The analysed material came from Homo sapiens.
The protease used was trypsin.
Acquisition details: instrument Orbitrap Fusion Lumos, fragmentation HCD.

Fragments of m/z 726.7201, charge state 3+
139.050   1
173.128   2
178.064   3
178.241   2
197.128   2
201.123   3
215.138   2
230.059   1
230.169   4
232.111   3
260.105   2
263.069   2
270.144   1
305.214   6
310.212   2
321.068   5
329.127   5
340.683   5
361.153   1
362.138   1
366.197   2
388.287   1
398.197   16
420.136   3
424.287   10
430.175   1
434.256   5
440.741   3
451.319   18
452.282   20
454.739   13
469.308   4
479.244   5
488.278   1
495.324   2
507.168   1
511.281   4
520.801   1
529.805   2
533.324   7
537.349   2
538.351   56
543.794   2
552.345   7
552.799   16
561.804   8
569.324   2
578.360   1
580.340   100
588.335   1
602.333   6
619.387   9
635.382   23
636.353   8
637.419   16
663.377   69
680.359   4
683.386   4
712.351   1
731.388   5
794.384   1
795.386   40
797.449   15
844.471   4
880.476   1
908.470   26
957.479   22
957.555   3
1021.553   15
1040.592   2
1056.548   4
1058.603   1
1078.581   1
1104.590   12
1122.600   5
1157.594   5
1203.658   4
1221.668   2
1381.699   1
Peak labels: y1 = 451.319, y2 = 538.351, y3 = 637.419, y4 = 797.449, y5 = 957.479, y5++ = 479.244, y6 = 1056.548, y7 = 1157.594, b1 = 434.256, b2 = 533.324, b3 = 680.359, b4 = 795.386, b5 = 908.470, b6 = 1021.553, b7 = 1122.600, b8 = 1221.668, b9 = 1381.699, y3-H2O++ = 310.212, y9-H2O++ = 683.386, b4-CH4SO = 731.388, b5-CH4SO = 844.471, b6-CH4SO = 957.555, b7-CH4SO = 1058.603, b7-H2O = 1104.590, b8-H2O = 1203.658, a5 = 880.476, int. TVC(+57.02) = 361.153, int. VM(+15.99)D = 362.138, int. VC(+57.02)C(+57.02) = 420.136, int. C(+57.02)C(+57.02)VS = 507.168, cleaved tag = 305.214
Hits:
  (+304.21)-EVM(+15.99)DLITVC(+57.02)C(+57.02)VSK(+304.21): confident, 99%
PTMs: a TMTpro tag on the N-terminus, oxidation on M3, carbamidomethylation on C9, carbamidomethylation on C10 and a TMTpro tag on K13
Formula: C80[13C]14H162N18[15N]4O29S3
Cleavages seen: 12 of 12
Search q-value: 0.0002
From protein: Exportin-5 (XPO5, Q9HAV4)
Location: 968-980
Taxon: Homo sapiens